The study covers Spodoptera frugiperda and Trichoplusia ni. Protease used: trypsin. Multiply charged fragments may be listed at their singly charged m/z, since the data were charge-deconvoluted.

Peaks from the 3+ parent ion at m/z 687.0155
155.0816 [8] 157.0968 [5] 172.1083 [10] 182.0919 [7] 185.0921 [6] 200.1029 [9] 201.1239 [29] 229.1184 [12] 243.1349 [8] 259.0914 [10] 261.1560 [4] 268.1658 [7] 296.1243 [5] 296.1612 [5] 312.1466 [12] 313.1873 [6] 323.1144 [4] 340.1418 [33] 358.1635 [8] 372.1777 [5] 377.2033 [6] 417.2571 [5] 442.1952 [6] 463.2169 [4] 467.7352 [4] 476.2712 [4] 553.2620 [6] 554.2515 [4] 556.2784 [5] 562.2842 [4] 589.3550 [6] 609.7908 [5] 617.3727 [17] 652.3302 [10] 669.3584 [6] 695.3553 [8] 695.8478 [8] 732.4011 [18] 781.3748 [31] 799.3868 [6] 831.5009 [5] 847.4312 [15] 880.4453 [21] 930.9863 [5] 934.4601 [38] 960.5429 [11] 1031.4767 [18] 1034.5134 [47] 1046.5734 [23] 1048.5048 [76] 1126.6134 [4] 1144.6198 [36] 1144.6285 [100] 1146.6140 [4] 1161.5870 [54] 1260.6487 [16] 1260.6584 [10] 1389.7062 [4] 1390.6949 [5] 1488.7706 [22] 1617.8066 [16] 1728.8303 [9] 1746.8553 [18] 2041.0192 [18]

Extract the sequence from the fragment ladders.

For precursor m/z 687.0155 and charge 3+: neutral mass 2058.025 Da.

y ions in order from the C-terminus, measured from water plus a proton (19.018):
y ion 417.2571: +398.2393 = a stretch of undetermined residues
y ion 617.3727: +200.1156 = tentatively L/I + S, or T + V, order unknown
y ion 732.4011: +115.0284 = D
y ion 847.4312: +115.0301 = D
y ion 934.4601: +87.0289 = S
y ion 1048.5048: +114.0447 = N
y ion 1161.5870: +113.0822 = L/I
y ion 1260.6584: +99.0714 = V
y ion 1389.7062: +129.0478 = E
y ion 1488.7706: +99.0644 = V
y ion 1617.8066: +129.0360 = E
y ion 1746.8553: +129.0487 = E
Delta (MH+ - last y): 312.18 = a stretch of undetermined residues

The b series goes from the N-terminus, and its starting value is a proton (1.007):
b2 200.1029: +199.0956 = tentatively A + Q, order unknown
b3 313.1873: +113.0844 = L/I
b ion 799.3868: +486.1995 = a stretch of undetermined residues

Partial sequence: [gap 199.0956]LEEVEVLNSDD[gap 200.1156][gap 398.2393]. Leu and Ile weigh the same, so both are written L.

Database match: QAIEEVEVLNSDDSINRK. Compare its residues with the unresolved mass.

- QA: calculated 199.096, observed 199.0956
- SI: calculated 200.116, observed 200.1156
- NRK: calculated 398.239, observed 398.2393
The peptide's calculated mass is 2058.023 Da.

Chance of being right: 99%
Annotation: 172.1083 a2, 182.0919 b2-18, 200.1029 b2, 201.1239 SI internal, 229.1184 EV internal, 243.1349 IE internal, 259.0914 EE internal, 296.1612 b3-17, 313.1873 b3, 358.1635 EEV internal, 372.1777 IEE internal, 417.2571 y3, 467.7352 y8^2, 553.2620 b5-18, 554.2515 b5-17, 617.3727 y5, 652.3302 b6-18, 695.3553 y12^2, 732.4011 y6, 781.3748 b7-18, 799.3868 b7, 847.4312 y7, 880.4453 b8-18, 934.4601 y8, 1031.4767 y9-17, 1048.5048 y9, 1161.5870 y10, 1260.6584 y11, 1389.7062 y12, 1488.7706 y13, 1617.8066 y14, 1728.8303 y15-18, 1746.8553 y15